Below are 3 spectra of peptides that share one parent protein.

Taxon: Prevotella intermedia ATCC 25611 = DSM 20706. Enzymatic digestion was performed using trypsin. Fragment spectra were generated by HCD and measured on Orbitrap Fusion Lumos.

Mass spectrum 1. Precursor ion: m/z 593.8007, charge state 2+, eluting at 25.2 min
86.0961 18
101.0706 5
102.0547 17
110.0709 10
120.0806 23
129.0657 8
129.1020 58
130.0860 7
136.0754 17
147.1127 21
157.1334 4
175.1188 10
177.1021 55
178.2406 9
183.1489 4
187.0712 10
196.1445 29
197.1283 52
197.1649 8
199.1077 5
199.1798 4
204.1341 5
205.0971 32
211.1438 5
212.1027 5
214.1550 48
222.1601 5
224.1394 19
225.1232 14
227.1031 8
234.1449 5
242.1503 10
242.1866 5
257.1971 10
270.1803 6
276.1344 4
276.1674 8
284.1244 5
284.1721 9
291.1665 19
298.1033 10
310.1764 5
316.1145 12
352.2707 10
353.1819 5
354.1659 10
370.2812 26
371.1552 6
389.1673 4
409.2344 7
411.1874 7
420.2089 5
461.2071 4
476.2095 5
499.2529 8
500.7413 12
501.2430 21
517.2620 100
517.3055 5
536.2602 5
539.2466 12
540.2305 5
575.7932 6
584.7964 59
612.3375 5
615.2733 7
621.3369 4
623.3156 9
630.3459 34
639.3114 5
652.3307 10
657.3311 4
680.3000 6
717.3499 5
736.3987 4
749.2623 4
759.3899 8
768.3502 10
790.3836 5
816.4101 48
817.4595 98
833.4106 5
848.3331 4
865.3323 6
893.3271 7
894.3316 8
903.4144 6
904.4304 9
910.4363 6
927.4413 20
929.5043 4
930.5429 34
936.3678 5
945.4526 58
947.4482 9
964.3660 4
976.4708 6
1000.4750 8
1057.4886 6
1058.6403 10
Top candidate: QIEGELPEGSK - 99%
Fragment matches:
| m/z | ion |
|---|---|
| 147.11 | y1 |
| 234.14 | y2 |
| 291.17 | y3 |
| 420.21 | y4 |
| 517.26 | y5 |
| 630.35 | y6 |
| 759.39 | y7 |
| 816.41 | y8 |
| 945.45 | y9 |
| 242.15 | b2 |
| 129.10 | y1-H2O |
| 130.09 | y1-NH3 |
| 499.25 | y5-H2O |
| 612.34 | y6-H2O |
| 927.44 | y9-H2O |
| 224.14 | b2-H2O |
| 225.12 | b2-NH3 |
| 353.18 | b3-H2O |
| 354.17 | b3-NH3 |
| 411.19 | b4-NH3 |
| 539.25 | b5-H2O |
| 540.23 | b5-NH3 |
| 652.33 | b6-H2O |
| 101.07 | a1 |
| 214.16 | a2 |
| 584.80 | parent-H2O^2+ |
| 284.12 | internal-PEG |
| 298.10 | internal-EGE-H2O |
| 316.11 | internal-EGE |
| 371.16 | internal-PEGS |
| 86.10 | immonium L/I |
| 102.05 | immonium E |

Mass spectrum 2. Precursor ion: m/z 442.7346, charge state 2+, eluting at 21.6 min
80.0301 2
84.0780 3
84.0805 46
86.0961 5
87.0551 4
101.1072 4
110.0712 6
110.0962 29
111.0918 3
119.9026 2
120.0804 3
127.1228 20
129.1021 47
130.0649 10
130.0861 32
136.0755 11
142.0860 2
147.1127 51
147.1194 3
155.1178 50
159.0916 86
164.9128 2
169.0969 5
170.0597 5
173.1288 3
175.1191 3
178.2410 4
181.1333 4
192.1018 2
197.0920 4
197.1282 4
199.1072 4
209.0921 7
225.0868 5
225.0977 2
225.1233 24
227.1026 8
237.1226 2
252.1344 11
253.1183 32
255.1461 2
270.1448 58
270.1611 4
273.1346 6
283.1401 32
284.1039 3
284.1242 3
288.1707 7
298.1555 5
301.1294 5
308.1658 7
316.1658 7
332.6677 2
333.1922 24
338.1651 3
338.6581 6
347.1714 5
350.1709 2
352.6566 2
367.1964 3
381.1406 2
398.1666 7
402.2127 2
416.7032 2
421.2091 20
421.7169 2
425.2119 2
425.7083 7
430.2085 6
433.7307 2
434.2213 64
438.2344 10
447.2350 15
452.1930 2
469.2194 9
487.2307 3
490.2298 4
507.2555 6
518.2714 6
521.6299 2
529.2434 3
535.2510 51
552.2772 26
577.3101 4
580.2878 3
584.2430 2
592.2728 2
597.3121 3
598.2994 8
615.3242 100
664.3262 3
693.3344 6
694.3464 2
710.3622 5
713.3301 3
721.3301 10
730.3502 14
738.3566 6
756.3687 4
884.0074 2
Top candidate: [+26.0157]-KDPANWK - 90%
Fragment matches:
| m/z | ion |
|---|---|
| 147.11 | y1 |
| 333.19 | y2 |
| 447.24 | y3 |
| 518.27 | y4 |
| 615.32 | y5 |
| 308.17 | y5^2+ |
| 730.35 | y6 |
| 155.12 | b1 |
| 270.14 | b2 |
| 367.20 | b3 |
| 438.23 | b4 |
| 552.28 | b5 |
| 738.36 | b6 |
| 129.10 | y1-H2O |
| 130.09 | y1-NH3 |
| 316.17 | y2-NH3 |
| 430.21 | y3-NH3 |
| 598.30 | y5-NH3 |
| 713.33 | y6-NH3 |
| 252.13 | b2-H2O |
| 253.12 | b2-NH3 |
| 350.17 | b3-NH3 |
| 421.21 | b4-NH3 |
| 535.25 | b5-NH3 |
| 721.33 | b6-NH3 |
| 127.12 | a1 |
| 710.36 | a6 |
| 433.73 | parent-H2O^2+ |
| 434.22 | parent-NH3^2+ |
| 169.10 | internal-PA |
| 273.13 | internal-NW-CO |
| 283.14 | internal-PAN |
| 284.12 | internal-DPA |
| 301.13 | internal-NW |
| 398.17 | internal-DPAN |
| 469.22 | internal-PANW |
| 84.08 | immonium K-NH3 |
| 87.06 | immonium N |
| 101.11 | immonium K |
| 159.09 | immonium W |

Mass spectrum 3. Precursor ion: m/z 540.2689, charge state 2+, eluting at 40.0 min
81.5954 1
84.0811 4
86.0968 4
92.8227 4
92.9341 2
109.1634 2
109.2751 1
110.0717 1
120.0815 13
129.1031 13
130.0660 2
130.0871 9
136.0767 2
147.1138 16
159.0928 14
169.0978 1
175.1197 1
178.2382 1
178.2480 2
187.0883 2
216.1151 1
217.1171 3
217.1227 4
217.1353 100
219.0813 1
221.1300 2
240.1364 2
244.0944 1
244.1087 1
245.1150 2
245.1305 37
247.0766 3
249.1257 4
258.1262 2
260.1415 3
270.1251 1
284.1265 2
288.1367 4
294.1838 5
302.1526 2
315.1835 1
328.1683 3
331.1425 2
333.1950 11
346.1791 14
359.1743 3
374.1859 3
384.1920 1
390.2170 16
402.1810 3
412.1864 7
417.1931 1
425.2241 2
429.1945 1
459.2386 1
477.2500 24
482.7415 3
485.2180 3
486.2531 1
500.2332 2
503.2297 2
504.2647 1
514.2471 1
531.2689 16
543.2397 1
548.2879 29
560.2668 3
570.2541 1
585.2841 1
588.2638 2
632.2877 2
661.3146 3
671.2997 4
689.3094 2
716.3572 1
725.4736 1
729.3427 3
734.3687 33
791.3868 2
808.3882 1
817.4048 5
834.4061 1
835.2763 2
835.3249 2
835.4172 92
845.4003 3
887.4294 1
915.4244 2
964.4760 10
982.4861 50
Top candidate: PFTWASGWK - 99%
Fragment matches:
| m/z | ion |
|---|---|
| 147.11 | y1 |
| 333.20 | y2 |
| 390.22 | y3 |
| 477.25 | y4 |
| 548.29 | y5 |
| 734.37 | y6 |
| 835.42 | y7 |
| 982.49 | y8 |
| 245.13 | b2 |
| 346.18 | b3 |
| 129.10 | y1-H2O |
| 130.09 | y1-NH3 |
| 315.18 | y2-H2O |
| 459.24 | y4-H2O |
| 716.36 | y6-H2O |
| 359.17 | y6-NH3^2+ |
| 817.40 | y7-H2O |
| 964.48 | y8-H2O |
| 482.74 | y8-H2O^2+ |
| 328.17 | b3-H2O |
| 514.25 | b4-H2O |
| 585.28 | b5-H2O |
| 729.34 | b7-H2O |
| 915.42 | b8-H2O |
| 217.14 | a2 |
| 531.27 | parent-H2O^2+ |
| 216.12 | internal-GW-CO |
| 221.13 | internal-FT-CO |
| 244.11 | internal-GW |
| 249.13 | internal-FT |
| 258.13 | internal-WA |
| 260.14 | internal-TW-CO |
| 270.13 | internal-TW-H2O |
| 288.14 | internal-TW |
| 331.14 | internal-SGW |
| 402.18 | internal-WASG |
| 84.08 | immonium K-NH3 |
| 120.08 | immonium F |
| 159.09 | immonium W |

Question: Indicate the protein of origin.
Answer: Orotate phosphoribosyltransferase (pyrE, A0A2G9IHA2).

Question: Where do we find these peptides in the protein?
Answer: PFTWASGWK (25-33), QIEGELPEGSK (108-118), KDPANWK (203-209).

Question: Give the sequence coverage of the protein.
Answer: covered=27; length=210 residues; coverage=13%